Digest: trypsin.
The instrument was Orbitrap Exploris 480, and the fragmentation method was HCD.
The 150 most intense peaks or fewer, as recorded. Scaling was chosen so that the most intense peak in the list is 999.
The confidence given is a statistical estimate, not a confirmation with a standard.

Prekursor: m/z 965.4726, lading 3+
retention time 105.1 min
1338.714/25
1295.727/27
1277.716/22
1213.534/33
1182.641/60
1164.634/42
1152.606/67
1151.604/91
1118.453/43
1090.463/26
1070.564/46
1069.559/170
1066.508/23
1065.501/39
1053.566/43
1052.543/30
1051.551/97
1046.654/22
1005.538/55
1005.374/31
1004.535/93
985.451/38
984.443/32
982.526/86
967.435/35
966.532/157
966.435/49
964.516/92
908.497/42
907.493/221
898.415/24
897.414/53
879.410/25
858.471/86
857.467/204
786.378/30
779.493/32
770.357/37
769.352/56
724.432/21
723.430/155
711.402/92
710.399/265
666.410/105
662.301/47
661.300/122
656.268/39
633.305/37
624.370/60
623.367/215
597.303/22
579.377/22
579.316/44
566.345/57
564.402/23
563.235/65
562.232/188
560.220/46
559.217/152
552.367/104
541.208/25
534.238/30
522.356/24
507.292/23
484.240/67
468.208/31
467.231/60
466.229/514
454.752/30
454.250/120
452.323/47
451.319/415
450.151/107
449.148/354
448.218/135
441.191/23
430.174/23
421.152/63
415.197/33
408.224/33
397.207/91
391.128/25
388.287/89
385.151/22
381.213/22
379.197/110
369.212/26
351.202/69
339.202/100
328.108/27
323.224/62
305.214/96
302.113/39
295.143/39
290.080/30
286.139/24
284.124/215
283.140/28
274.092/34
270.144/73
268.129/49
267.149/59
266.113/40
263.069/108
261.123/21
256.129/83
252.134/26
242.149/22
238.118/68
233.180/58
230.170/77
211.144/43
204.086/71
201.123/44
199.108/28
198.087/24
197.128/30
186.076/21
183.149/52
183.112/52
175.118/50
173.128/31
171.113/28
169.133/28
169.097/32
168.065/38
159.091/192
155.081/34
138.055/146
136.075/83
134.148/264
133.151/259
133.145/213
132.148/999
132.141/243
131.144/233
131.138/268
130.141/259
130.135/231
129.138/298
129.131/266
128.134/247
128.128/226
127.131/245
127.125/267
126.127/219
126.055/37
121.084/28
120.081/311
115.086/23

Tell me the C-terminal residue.
K (lysine).

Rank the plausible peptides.
M[Oxidation]DWLVPATC[Carbamidomethyl]EPIQSVFFFSGDK[TMTpro], probable

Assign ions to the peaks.
120.081 [imm. F], 121.084 [imm. F isotope], 126.127 [tag reporter], 127.125 [tag reporter], 127.131 [tag reporter], 128.128 [tag reporter], 128.134 [tag reporter], 129.131 [tag reporter], 129.138 [tag reporter], 130.135 [tag reporter], 130.141 [tag reporter], 131.138 [tag reporter], 131.144 [tag reporter], 132.141 [tag reporter], 132.148 [tag reporter], 133.145 [tag reporter], 133.151 [tag reporter], 134.148 [tag reporter], 159.091 [imm. W], 252.134 [internal-PAT-H2O], 263.069 [b2], 270.144 [internal-PAT], 305.214 [tag ion], 339.202 [internal-PIQ], 369.212 [internal-VPAT], 385.151 [b3-CH4SO], 391.128 [internal-TC[Carbamidomethyl]E], 415.197 [internal-DWL], 421.152 [a3], 430.174 [internal-PATC[Carbamidomethyl]], 449.148 [b3], 450.151 [b3 isotope], 451.319 [y1], 452.323 [y1 isotope], 534.238 [a4], 559.217 [internal-PATC[Carbamidomethyl]E], 560.220 [internal-PATC[Carbamidomethyl]E isotope], 562.232 [b4], 563.235 [b4 isotope], 566.345 [y2], 597.303 [b5-CH4SO], 623.367 [y3], 624.370 [y3 isotope], 633.305 [a5], 656.268 [internal-PATC[Carbamidomethyl]EP], 661.300 [b5], 662.301 [b5 isotope], 710.399 [y4], 711.402 [y4 isotope], 857.467 [y5], 858.471 [y5 isotope], 1004.535 [y6], 1005.538 [y6 isotope], 1090.463 [b9], 1151.604 [y7], 1152.606 [y7 isotope]

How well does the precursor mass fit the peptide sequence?
The mass error is -1.1 ppm, as the calculated m/z is 965.4737.

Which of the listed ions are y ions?
y1, y2, y3, y4, y5, y6 and y7.